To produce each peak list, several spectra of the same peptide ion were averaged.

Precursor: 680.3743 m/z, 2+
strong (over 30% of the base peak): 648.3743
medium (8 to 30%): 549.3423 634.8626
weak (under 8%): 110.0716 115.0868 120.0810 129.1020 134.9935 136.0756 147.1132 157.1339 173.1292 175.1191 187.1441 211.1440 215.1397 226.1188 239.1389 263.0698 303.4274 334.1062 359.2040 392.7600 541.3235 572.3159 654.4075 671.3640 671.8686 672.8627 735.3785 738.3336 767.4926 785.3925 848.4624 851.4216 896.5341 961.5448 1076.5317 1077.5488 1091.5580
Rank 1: M[+15.9949]DALELLINRR, probability 0.90
Modified residues: oxidation on M1
Calculated monoisotopic mass: 1358.7340 Da
Share of listed intensity explained: 59%
Bonds covered: 4 of 10
Order not fixed by the main ion series: M1-D2, L4-E5, L6-R10
Peak identities: {"648.3743": "parent-CH4SO^2+", "549.3423": "y9^2+", "175.1191": "y1", "263.0698": "b2", "334.1062": "b3", "392.7600": "y6^2+", "896.5341": "y7-NH3", "671.8686": "parent-H2O^2+ isotope", "654.4075": "y5-NH3", "671.3640": "parent-H2O^2+", "767.4926": "y6-NH3", "541.3235": "y4-NH3"}

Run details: Organism: Escherichia coli. Note that fragmentation was by HCD.